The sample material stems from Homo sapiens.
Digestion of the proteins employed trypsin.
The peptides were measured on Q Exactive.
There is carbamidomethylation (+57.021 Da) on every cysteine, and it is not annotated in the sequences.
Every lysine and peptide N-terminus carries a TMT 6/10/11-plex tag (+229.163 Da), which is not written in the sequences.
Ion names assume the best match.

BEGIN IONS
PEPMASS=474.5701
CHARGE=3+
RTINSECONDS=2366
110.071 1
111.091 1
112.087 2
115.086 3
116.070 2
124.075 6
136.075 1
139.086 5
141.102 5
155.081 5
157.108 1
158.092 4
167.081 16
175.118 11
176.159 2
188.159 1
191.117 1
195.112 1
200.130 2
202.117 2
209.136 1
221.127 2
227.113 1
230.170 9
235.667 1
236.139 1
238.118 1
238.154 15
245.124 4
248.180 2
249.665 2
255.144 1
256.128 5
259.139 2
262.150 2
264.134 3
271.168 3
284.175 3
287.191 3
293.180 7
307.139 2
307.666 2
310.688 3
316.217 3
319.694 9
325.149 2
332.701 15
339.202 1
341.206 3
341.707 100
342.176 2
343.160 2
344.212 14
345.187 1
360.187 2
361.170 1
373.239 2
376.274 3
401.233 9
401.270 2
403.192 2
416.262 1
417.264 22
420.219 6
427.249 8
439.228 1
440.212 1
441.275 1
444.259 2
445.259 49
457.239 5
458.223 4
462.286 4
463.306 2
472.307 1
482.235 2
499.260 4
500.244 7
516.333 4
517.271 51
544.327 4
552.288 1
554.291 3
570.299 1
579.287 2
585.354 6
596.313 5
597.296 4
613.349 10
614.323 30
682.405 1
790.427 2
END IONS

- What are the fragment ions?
  - 112.087: imm. R-NH3
- 155.081: internal-PG
- 157.108: y1-H2O+
- 158.092: y1-NH3+
- 175.118: y1+
- 195.112: internal-PP
- 230.170: cleaved tag
- 238.118: internal-PGT-H2O
- 245.124: y2-NH3+
- 256.128: internal-PGT
- 259.139: y5++
- 262.150: y2+
- 287.191: b1+
- 307.666: y6++
- 316.217: a2+
- 343.160: internal-PGTS
- 344.212: b2+
- 345.187: y3-H2O+
- 403.192: y4-NH3+
- 417.264: a3+
- 420.219: y4+
- 427.249: b3-H2O+
- 440.212: internal-PPGTS
- 445.259: b3+
- 499.260: y5-H2O+
- 500.244: y5-NH3+
- 516.333: a4+
- 517.271: y5+
- 544.327: b4+
- 596.313: y6-H2O+
- 597.296: y6-NH3+
- 613.349: b5-H3PO4+
- 614.323: y6+

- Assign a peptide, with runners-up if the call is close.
  GGTVS[Phospho]PPPGTSR
Match probability: 0.99

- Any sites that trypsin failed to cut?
  Missed cleavages: none.